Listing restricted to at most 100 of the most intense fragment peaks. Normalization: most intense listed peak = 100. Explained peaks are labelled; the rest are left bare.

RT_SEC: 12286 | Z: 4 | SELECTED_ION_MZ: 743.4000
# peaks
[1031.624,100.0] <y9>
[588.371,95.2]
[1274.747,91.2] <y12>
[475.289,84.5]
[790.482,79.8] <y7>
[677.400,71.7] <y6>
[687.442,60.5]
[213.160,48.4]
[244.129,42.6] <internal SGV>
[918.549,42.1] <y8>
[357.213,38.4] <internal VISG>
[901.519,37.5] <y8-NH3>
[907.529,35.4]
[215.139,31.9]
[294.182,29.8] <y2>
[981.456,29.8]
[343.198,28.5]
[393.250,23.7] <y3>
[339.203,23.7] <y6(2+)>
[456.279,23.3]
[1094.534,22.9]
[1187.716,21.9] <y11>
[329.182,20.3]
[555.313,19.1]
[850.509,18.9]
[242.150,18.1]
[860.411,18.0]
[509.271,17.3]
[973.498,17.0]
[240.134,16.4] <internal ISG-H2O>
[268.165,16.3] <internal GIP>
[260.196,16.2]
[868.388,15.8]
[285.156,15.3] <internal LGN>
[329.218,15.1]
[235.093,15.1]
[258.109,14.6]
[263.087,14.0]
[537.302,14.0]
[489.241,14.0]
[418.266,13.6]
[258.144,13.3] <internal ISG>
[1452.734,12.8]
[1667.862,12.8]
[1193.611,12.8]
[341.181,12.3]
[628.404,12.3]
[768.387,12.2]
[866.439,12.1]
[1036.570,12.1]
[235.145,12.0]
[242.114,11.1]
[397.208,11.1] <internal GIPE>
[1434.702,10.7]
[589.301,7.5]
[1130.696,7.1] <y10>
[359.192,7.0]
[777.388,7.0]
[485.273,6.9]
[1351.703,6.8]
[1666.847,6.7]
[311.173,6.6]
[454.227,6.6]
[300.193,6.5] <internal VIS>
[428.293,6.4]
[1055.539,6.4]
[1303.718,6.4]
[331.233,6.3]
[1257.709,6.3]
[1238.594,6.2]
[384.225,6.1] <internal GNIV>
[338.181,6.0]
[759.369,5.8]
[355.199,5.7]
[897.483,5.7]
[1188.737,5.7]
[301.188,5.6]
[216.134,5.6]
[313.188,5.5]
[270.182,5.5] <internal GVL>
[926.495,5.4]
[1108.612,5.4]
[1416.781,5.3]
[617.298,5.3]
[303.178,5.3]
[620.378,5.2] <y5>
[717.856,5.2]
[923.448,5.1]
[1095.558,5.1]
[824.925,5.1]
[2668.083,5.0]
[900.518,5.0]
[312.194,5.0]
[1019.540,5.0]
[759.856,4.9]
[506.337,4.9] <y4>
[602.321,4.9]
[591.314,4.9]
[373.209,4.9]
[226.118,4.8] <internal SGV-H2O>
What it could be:
1. MGIPEEEQMGLLRVISGVLQLGNIVFK | good
Modifications: none; Calculated monoisotopic mass: 2969.6082 Da; Mass error: -12.6 ppm; Share of listed intensity explained: 40%; Cleavages seen: 11 of 26; Source protein: Myosin-9 (MYH9, P35579); Measured neutral mass: 2969.571 Da; Residues the ladder does not order: M1-I15, F26-K27

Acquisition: Origin (species): Homo sapiens. Note that fragmentation was by HCD.